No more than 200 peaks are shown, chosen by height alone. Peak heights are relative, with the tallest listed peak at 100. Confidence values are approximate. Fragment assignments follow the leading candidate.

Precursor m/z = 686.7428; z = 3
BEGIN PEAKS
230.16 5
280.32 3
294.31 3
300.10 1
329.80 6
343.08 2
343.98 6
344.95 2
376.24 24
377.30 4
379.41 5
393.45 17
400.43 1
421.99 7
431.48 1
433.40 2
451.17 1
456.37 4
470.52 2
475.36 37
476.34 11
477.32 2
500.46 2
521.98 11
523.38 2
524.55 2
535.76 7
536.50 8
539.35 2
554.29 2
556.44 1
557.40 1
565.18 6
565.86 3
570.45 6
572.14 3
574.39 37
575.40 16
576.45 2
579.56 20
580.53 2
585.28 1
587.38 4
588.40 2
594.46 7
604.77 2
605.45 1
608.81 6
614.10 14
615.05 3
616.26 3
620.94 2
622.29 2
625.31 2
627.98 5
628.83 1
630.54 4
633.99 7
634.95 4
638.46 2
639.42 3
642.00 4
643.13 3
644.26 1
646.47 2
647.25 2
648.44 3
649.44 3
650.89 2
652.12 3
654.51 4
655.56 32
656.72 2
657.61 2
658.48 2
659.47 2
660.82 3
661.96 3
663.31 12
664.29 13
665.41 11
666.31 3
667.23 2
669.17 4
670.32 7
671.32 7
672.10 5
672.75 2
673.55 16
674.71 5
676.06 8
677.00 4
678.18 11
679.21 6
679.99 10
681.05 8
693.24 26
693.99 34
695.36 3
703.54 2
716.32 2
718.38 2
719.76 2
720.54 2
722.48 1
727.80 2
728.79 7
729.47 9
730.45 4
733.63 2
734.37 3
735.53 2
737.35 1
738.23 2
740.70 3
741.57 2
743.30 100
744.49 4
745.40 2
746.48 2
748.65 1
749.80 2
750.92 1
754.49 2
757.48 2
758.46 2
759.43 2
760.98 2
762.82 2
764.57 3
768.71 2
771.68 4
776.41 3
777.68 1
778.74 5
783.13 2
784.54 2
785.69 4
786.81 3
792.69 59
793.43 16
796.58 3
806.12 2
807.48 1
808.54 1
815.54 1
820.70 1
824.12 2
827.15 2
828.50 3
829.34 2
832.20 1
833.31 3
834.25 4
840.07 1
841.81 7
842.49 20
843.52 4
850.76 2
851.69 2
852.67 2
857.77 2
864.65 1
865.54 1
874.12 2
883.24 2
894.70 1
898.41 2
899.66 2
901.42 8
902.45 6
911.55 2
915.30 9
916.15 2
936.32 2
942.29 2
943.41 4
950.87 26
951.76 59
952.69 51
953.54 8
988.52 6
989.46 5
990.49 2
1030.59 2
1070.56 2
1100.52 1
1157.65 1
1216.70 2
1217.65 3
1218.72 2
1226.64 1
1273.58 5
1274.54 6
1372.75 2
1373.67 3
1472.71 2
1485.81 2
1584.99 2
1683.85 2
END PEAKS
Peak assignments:
376.24	y1 +K[+229.1629]
475.36	y2 +V
574.39	y3 +V
673.55	y4 +V
901.42	y5 +C[+125.0477]
988.52	y6 +S
1216.70	y7 +C[+125.0477]
608.81	y7(2+)
1273.58	y8 +G
1372.75	y9 +V
587.38	b1 +[+229.1629]-K[+229.1629]
785.69	b3 +VV
393.45	b3(2+)
535.76	b5(2+) +GC[+125.0477]
579.56	b6(2+) +S
693.24	b7(2+) +C[+125.0477]
743.30	b8(2+) +V
792.69	b9(2+) +V
655.56	y4-18
658.48	a2
377.30	y1+i
476.34	y2+i
575.40	y3+i
588.40	b1+i
656.72	y4-18+i
674.71	y4+i
902.45	y5+i
Interpretation: [+229.1629]-K[+229.1629]VVGC[+125.0477]SC[+125.0477]VVVK[+229.1629]
How sure: secure
Alternative assignments: nothing close
Modifications: a TMT 6/10/11-plex tag on the N-terminus, a TMT 6/10/11-plex tag on K1, N-ethylmaleimide on C5, N-ethylmaleimide on C7 and a TMT 6/10/11-plex tag on K11
Elemental formula: C84[13C]12H163N18[15N]3O23S2
Error: +3.9 ppm
Share of listed intensity explained: 38%
From protein: Small ribosomal subunit protein eS12 (Rps12, P63323)
Location: 102-112
Protein's organism: Mus musculus
Neutral mass: 2057.207 Da

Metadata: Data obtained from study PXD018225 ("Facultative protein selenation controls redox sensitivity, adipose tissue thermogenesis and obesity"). Sampled organism(s): Mus musculus. The proteins had been digested by trypsin. Precursors were fragmented using CID; instrument: LTQ Orbitrap Velos. Fragment m/z values are accurate only to about 0.5.